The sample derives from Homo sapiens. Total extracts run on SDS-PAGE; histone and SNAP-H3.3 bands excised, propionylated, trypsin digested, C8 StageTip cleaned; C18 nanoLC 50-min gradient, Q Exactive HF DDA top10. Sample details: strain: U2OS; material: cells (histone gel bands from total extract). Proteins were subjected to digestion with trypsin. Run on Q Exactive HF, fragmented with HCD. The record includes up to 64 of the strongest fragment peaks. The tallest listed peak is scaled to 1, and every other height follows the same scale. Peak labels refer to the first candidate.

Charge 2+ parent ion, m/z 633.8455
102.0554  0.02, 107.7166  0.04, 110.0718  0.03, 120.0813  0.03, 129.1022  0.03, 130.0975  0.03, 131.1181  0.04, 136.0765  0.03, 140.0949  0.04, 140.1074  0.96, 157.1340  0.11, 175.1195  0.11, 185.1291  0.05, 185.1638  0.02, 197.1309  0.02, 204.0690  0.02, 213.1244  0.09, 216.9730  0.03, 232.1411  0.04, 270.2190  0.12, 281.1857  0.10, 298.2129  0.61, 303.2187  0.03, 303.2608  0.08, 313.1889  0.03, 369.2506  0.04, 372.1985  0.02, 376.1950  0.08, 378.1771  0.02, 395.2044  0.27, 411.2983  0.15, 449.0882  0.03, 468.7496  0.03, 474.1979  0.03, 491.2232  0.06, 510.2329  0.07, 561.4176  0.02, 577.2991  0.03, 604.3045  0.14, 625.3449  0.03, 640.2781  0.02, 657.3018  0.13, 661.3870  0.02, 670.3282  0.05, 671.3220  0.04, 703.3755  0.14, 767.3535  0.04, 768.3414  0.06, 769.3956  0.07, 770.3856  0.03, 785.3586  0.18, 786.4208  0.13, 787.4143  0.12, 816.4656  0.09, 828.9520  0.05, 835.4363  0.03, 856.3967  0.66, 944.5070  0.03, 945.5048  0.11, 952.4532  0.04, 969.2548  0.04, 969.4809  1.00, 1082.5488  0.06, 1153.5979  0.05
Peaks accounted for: y1 +R at 175.1195 | y2 +G at 232.1411 | y3 +Y at 395.2044 | y4 +D at 510.2329 | y5 +F at 657.3018 | y6 +Q at 785.3586 | y7 +A at 856.3967 | y8 +L at 969.4809 | y9 +K[Propionyl] at 1153.5979 | y9++ at 577.2991 | b2 +LK[Propionyl] at 298.2129 | b3 +L at 411.2983 | y3-NH3 at 378.1771 | y5-NH3 at 640.2781 | y6-H2O at 767.3535 | y8-NH3 at 952.4532 | b2-NH3 at 281.1857 | a2 at 270.2190 | int. LA-CO at 157.1340 | int. LA at 185.1291 | int. LAQ at 313.1889 | int. K[Propionyl]LA at 369.2506 | imm F at 120.0813 | imm Y at 136.0765
Proposed sequence: LK[Propionyl]LAQFDYGR
Certainty: fairly confident, 90%
Alternative assignments: -
PTMs: propionylation on K2 | Molecular formula: C59H91N15O16 | Mass error: -0.3 ppm | Matched intensity: 57% | Measured neutral mass: 1265.676 Da | Order not shown by the fragments: none